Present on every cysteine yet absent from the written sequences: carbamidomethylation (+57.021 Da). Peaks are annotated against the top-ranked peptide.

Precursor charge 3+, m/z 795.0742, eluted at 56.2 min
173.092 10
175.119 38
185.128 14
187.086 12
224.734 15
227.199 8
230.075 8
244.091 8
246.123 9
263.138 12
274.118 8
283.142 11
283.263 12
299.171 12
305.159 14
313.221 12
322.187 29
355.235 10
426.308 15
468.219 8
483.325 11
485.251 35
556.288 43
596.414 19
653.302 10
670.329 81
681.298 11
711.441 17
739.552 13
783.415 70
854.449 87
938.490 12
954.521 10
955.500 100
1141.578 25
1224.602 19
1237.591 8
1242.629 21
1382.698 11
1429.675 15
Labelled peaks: no ion series assigned
Matches: unidentified
Neutral mass: 2382.201 Da

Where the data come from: Conditions of this sample: organism: Heteractis magnifica; material: tentacle tissue. Proteins were cut into peptides with trypsin. Mass spectrometer Q Exactive, fragmentation HCD.